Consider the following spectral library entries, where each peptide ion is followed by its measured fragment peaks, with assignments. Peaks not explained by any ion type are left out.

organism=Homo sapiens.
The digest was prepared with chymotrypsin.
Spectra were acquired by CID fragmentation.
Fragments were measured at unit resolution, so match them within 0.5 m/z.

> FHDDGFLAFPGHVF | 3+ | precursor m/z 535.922
```text
526.0:100 b9++;
556.3:79 y5;
452.2:30 b8++;
703.3:29 y6;
557.3:26 y5 isotope;
352.3:21 y6++;
903.4:15 b8;
278.8:14 y5++;
704.4:14 y6 isotope;
416.9:11 b7++;
774.4:11 y7;
904.4:10 b8 isotope;
832.3:9 b7;
721.1:9 b13++ or y13-H2O++;
387.9:8 y7++;
443.3:7 b8-H2O++;
775.4:6 y7 isotope;
719.3:6 b6;
833.3:5 b7 isotope;
1050.4:5 b9;
407.8:3 b7-H2O++;
1051.5:3 b9 isotope
```
Chance of being right: 99%

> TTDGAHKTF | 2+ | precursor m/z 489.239
```text
480.4:100 precursor-H2O++;
711.4:32 b7;
406.7:31 b8++;
775.4:30 y7;
388.4:25 y7++;
660.4:17 y6;
267.1:12 y2;
438.9:10 y8++;
532.3:10 y4;
395.3:9 y3;
203.2:9 b2;
583.3:8 b6;
776.4:8 y7 isotope;
712.4:6 b7 isotope;
812.4:6 b8;
300.2:5 b3-H2O;
249.2:5 y2-H2O;
175.1:5 a2;
428.2:5 b5-H2O;
166.1:5 y1;
757.4:5 y7-H2O;
330.8:4 y6++
```
Chance of being right: 99%

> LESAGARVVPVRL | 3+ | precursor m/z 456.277
```text
562.8:100 y11++;
450.4:66 precursor-H2O+++;
484.3:26 y4;
243.1:25 b2;
627.6:21 y12++;
201.2:21 b4++;
215.2:14 a2;
583.4:13 y5;
554.1:13 y11-H2O++;
519.6:11 y10++;
442.3:9 b9++;
485.3:5 y4 isotope;
584.3:4 y5 isotope
```
Chance of being right: 99%

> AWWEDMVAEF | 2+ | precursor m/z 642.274
```text
918.3:100 b7;
1118.4:67 b9;
819.3:48 b6;
633.5:36 precursor-H2O++;
366.2:32 y3;
465.2:32 y4;
989.4:31 b8;
919.3:28 b7 isotope;
1119.4:24 b9 isotope;
711.3:20 y6;
820.4:18 b6 isotope;
573.2:17 b4;
596.2:16 y5;
840.4:14 y7;
990.4:11 b8 isotope;
688.2:11 b5;
712.5:11 y6 isotope;
277.1:10 y2-H2O;
466.2:10 y4 isotope;
295.1:9 y2
```
Chance of being right: 99%